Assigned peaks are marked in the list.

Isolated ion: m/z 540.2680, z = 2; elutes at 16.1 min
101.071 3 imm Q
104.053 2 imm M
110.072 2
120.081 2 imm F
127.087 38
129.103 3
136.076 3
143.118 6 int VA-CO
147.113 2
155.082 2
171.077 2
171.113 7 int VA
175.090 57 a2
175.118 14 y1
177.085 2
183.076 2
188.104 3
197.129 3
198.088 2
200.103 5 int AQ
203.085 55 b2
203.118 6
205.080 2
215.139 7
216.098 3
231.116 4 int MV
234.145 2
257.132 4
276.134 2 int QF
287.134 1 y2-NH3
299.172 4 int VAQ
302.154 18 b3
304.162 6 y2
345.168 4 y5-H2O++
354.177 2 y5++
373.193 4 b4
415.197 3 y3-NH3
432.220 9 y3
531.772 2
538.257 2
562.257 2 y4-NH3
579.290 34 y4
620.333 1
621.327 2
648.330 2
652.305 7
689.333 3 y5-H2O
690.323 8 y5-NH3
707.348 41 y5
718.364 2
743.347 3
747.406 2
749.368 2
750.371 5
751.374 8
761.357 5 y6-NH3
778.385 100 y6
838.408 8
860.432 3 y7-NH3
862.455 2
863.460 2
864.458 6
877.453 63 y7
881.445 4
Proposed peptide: AMVAQFQER
Estimated confidence: 99%
Elemental formula: C46H74N14O14S
Matched intensity: 76%
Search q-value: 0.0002
From protein: Serine hydroxymethyltransferase 1 (glyA1, Q9KTG1)
Precursor neutral mass: 1078.521 Da

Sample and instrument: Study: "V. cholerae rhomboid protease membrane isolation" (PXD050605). Sample from Vibrio cholerae O1 biovar El Tor str. N16961. The sample: strain: N16961; material: membrane fraction; fraction: gel band 10. Peptides were generated by digestion with trypsin. What were the spectra measured on? Orbitrap Fusion Lumos.